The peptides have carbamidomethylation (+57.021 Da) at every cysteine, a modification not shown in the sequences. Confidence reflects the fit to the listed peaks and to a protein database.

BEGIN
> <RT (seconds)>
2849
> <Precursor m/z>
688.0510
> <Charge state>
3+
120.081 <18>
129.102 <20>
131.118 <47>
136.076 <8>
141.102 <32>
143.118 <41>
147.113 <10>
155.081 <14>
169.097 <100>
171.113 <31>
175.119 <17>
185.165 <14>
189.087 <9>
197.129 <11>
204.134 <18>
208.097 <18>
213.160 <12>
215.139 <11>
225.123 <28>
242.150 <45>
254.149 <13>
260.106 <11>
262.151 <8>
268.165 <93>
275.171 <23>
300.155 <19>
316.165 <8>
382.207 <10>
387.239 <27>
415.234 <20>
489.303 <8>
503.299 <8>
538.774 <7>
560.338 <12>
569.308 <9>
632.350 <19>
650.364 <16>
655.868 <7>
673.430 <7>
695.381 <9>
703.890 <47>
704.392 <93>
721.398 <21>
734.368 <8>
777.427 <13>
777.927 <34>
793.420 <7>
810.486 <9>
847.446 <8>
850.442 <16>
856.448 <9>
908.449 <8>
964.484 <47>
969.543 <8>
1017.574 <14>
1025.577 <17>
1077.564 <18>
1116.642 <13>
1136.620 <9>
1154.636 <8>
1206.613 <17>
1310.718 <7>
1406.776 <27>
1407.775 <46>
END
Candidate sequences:
- LQPAVFPGVQGSAHLATIAGK (prob. 0.99)
Modified residues: none
Elemental formula: C94H152N26O26
Monoisotopic mass: 2061.1371 Da
Bond coverage: 11 of 20
Order not shown by the fragments: L1-Q2, P3-V5, P7-Q10, G11-A13, T17-I18
Peak annotations: 268.165 = int PAV, 703.890 = y15++, 242.150 = b2+, 225.123 = b2-NH3+, 1406.776 = y15+, 275.171 = y3+, 129.102 = y1-H2O+, 415.234 = int PAVF, 1077.564 = b11-NH3+, 120.081 = Imm-F, 204.134 = y2+, 1025.577 = y11+, 254.149 = int PGV, 777.427 = y16++, 560.338 = y6+, 147.113 = y1+, 382.207 = int PGVQ, 695.381 = y15-NH3++, 569.308 = int PAVFPG, 810.486 = y8+, 489.303 = y5+, 673.430 = y7+, 793.420 = b8-NH3+

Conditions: Peptides were generated by digestion with trypsin. Instrument: Q Exactive Plus; fragmentation: HCD.